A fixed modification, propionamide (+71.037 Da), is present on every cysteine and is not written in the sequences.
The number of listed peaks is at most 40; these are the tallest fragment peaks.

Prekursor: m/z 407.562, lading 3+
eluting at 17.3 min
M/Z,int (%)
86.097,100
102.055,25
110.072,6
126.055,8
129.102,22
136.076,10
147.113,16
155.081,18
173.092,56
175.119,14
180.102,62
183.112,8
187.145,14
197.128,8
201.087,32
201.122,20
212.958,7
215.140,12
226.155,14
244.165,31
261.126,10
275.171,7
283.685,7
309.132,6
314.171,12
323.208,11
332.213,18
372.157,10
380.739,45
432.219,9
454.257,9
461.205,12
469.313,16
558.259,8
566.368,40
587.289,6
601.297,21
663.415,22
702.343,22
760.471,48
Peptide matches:
1. AEIM[+15.9949]PPPPKPK (confidence 99%)
Modifications: oxidation on M4
Formula: C56H93N13O15S
Share of listed intensity explained: 68%
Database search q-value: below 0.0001
Protein match: Lipoamide acyltransferase component of branched-chain alpha-keto acid dehydrogenase complex, mitochondrial (DBT, P11181)
Species: Bos taurus
Observed mass: 1219.664 Da
Residues the ladder does not order: A1-E2, P8-K9
Peak identities: 147.113 = y1, 244.165 = y2, 469.313 = y4, 566.368 = y5, 283.685 = y5^2, 663.415 = y6, 332.213 = y6^2, 760.471 = y7, 380.739 = y7^2, 454.257 = y8^2, 201.087 = b2, 314.171 = b3, 461.205 = b4, 558.259 = b5, 129.102 = y1-H2O, 226.155 = y2-H2O, 275.171 = y5-NH3^2, 173.092 = a2, 261.126 = int(IM[+15.9949]), 323.208 = int(PPK), 86.097 = Imm-L/I, 102.055 = Imm-E

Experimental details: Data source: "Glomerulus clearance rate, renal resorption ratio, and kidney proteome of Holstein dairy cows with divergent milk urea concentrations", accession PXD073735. Sample organism: Bos taurus. The sample: strain: German Holstein; material: kidney cortex and medulla; medium: total mixed ration, 15% crude protein. The protein sample was treated with trypsin for digestion. Tandem mass spectra were obtained on Q Exactive HF.